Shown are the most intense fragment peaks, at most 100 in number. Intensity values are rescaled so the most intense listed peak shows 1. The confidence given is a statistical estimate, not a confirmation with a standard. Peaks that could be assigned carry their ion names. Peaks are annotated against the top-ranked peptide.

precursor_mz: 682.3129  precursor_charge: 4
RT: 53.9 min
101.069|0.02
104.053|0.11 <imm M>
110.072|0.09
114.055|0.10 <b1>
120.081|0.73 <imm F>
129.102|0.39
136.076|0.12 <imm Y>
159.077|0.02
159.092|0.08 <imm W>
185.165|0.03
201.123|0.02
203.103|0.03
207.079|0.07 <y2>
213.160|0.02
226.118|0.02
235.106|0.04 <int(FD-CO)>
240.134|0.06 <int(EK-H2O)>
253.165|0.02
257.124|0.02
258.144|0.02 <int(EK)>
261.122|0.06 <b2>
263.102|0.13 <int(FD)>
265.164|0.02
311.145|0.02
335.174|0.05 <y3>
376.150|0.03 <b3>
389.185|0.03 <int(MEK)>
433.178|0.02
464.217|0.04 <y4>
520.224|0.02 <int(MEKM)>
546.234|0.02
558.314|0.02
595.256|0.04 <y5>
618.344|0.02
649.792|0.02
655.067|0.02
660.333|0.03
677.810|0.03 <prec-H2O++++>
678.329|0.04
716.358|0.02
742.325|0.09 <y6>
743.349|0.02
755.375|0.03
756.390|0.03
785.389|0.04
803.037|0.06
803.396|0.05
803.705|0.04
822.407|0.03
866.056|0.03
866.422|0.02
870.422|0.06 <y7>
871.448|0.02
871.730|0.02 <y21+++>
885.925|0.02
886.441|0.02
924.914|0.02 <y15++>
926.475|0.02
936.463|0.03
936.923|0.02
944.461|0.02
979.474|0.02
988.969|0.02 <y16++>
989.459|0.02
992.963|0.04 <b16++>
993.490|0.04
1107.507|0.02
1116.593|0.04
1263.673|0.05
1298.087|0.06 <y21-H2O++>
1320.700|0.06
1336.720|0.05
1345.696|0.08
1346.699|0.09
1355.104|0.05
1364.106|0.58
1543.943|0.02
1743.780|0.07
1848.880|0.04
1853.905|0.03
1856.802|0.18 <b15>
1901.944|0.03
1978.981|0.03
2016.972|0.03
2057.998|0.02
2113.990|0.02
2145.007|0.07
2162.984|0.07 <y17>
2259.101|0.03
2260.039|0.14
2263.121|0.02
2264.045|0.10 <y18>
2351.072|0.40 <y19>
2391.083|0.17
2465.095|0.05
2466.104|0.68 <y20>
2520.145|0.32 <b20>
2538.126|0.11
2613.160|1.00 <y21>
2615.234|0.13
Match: (ac)-AFDSTWKVDRSENYDKFMEKMG
Est. probability: 99%
Molecular formula: C120H176N30O39S2
Error: +2.7 ppm
Explained intensity: 58%
Bonds covered: 13 of 21
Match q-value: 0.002
Taxon: Homo sapiens
Measured neutral mass: 2725.222 Da

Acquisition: organism=Homo sapiens. Biopsies were homogenised in 6 M guanidine HCl, proteins were precipitated with 80% acetonitrile, and peptides were cleaned by HLB micro-elution SPE, then reduced and alkylated. Nano/normal-flow LC-MS/MS ran on a Q Exactive Plus with data-dependent acquisition; peptides were identified in Peaks. Conditions of this sample: material: jejunum biopsy tissue; extract: peptides, guanidine HCl homogenate, acetonitrile precipitation, HLB solid phase extraction, reduced and alkylated. Protease treatment was omitted before the peptides were measured.